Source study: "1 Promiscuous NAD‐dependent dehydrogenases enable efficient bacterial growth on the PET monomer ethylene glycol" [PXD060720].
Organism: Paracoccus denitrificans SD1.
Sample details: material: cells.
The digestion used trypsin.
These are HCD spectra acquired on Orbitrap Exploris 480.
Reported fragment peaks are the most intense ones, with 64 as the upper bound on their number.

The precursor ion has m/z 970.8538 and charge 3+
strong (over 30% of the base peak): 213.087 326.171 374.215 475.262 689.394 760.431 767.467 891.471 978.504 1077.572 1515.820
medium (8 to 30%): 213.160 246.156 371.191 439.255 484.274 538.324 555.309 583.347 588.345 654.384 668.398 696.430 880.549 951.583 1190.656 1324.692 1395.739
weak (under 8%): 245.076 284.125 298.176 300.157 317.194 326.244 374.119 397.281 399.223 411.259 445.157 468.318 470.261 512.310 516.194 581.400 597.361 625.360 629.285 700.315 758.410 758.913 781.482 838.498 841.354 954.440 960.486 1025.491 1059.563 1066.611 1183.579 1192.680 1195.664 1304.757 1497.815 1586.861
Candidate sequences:
1) LVLADALALADEEAPDLLVSMATLTGAAR, probability 99%
PTMs: none; Molecular formula: C127H216N32O43S; Calculated mass: 2909.5420 Da; Error: -0.8 ppm; Matched intensity: 85%; Bond coverage: 24 of 28; From protein: Leucyl aminopeptidase (Pden_2707, A1B5J7); Precursor neutral mass: 2909.540 Da; Order not fixed by the main ion series: L1-V2, P15-L17, A28-R29
Peak labels:
978.504: y(10)
1077.572: y(11)
760.431: y(8)
689.394: y(7)
475.262: y(5)
767.467: b(8)
891.471: y(9)
374.215: y(4)
213.087: int(PD)
326.171: int(PDL)
1515.820: y(15)
880.549: b(9)
696.430: b(7)
588.345: y(6)
583.347: b(6)
1190.656: y(12)
439.255: int(PDLL)
951.583: b(10)
1395.739: b(14)
538.324: int(PDLLV)
213.160: b(2)
371.191: int(LADA)
246.156: y(2)
1324.692: b(13)
960.486: y(10)-H2O
300.157: int(LAD)
284.125: int(APD)
397.281: b(4)
445.157: int(ADEE)
317.194: y(3)
374.119: int(DEE)
1066.611: b(11)
326.244: b(3)
758.913: y(15) 2+ iso1
1195.664: b(12)
1059.563: y(11)-H2O
512.310: b(5)
399.223: int(VLAD)
625.360: int(PDLLVS)
1586.861: y(16)
245.076: int(DE)
758.410: y(15) 2+
1497.815: y(15)-H2O